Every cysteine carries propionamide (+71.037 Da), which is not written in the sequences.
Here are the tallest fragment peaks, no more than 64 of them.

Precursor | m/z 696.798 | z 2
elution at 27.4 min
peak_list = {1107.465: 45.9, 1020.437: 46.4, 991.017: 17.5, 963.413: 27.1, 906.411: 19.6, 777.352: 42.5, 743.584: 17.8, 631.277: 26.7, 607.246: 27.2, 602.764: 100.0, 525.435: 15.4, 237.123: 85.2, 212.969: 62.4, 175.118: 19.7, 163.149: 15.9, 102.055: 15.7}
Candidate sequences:
#1 MGPSGGEGLECER: 99%
PTMs: only the fixed ones
Calculated mass: 1391.5809 Da
Matched intensity: 60%
Source protein: LIM and SH3 domain protein 1 (LASP1, Q3B7M5)
Position in protein: 131-143
Protein's organism: Bos taurus
Observed mass: 1391.581 Da
Ions assigned:
- 102.055: imm. E
- 175.118: y(1)+
- 602.764: y(11)++
- 607.246: y(4)+
- 631.277: y(12)++
- 777.352: y(6)+
- 963.413: y(8)+
- 1020.437: y(9)+
- 1107.465: y(10)+

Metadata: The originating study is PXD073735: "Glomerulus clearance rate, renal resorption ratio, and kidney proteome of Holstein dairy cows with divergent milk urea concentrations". The sample was prepared from Bos taurus. Conditions of this sample: strain: German Holstein; material: kidney cortex and medulla; medium: total mixed ration, 15% crude protein. The digestion used trypsin. Instrument for these spectra: Q Exactive HF.